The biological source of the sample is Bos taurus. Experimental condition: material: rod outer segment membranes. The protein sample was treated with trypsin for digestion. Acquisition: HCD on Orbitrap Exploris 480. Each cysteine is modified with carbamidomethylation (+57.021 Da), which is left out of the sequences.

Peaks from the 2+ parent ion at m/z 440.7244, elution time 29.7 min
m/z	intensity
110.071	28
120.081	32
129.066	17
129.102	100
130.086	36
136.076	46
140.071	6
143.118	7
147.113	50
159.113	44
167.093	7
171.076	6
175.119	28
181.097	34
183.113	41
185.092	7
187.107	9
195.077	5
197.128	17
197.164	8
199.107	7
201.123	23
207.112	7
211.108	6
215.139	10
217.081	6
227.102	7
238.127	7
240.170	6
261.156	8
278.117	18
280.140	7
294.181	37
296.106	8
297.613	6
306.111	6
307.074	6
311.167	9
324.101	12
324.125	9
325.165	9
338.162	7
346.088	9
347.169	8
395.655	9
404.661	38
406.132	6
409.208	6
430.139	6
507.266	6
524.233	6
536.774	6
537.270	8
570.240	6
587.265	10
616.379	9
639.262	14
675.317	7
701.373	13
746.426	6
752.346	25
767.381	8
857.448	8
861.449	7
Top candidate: KLDDDFK - 99%
Formula: C39H61N9O14
Calculated monoisotopic mass: 879.4338 Da
Error: +0.5 ppm
Explained intensity: 34%
Cleavages seen: 6 of 6
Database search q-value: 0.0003
Measured neutral mass: 879.434 Da
Residues whose order the peaks leave open: none
Marked peaks: 120.081 immonium F; 129.102 y1-H2O; 130.086 y1-NH3; 147.113 y1; 294.181 y2; 346.088 int DDD; 409.208 y3; 524.233 y4; 570.240 b5-NH3; 587.265 b5; 639.262 y5; 752.346 y6